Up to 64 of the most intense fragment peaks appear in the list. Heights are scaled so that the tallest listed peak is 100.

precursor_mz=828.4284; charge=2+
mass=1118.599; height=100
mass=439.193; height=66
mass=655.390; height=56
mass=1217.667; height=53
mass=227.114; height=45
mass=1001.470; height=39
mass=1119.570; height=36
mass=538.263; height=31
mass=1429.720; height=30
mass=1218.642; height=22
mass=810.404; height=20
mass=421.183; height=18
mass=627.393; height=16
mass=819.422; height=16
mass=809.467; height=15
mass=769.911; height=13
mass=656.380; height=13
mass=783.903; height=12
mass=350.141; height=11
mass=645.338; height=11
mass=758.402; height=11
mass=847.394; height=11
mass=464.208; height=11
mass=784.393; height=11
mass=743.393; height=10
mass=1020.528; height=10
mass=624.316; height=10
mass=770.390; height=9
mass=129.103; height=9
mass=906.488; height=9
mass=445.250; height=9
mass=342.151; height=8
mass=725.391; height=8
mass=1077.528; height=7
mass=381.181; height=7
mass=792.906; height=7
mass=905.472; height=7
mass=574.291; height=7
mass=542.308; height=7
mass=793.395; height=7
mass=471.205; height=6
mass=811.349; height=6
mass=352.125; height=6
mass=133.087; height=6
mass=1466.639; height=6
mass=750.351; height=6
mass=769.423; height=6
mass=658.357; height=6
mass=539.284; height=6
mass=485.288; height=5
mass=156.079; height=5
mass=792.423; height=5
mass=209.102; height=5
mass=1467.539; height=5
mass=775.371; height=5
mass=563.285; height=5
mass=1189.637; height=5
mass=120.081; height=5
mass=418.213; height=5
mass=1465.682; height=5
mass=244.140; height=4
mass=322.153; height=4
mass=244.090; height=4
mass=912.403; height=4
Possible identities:
- SRQLGLPGPPDVPDHA (confidence 0.99)
Modifications: none | Formula: C72H114N22O23 | Matched intensity: 64% | Bond coverage: 10 of 15 | Protein's organism: Homo sapiens | Measured neutral mass: 1654.842 Da
Peak identities:
227.114: y(2) +HA
439.193: y(4) +PD
538.263: y(5) +V
750.351: y(7) +PD
847.394: y(8) +P
1001.470: y(10) +PG
244.140: b(2) +SR
485.288: b(4) +QL
542.308: b(5) +G
655.390: b(6) +L
809.467: b(8) +PG
1118.599: b(11) +PPD
1217.667: b(12) +V
1429.720: b(14) +PD
783.903: b(15)^2 +H
209.102: y(2)-H2O
421.183: y(4)-H2O
792.423: b(8)-NH3
445.250: b(9)-NH3^2
627.393: a(6)
819.422: precursor-H2O^2
350.141: int. PDH
464.208: int. PGPPD
563.285: int. PGPPDV
784.393: b(15)^2 isotope

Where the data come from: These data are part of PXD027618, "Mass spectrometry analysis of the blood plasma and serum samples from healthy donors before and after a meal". Species: Homo sapiens. Sample details: material: blood serum; clinical group: healthy; extract: endogenous peptides (below 10 kDa ultrafiltrate, C18 desalted). Peptides analyzed as is, no protease digest. Analysis was carried out on Q Exactive HF.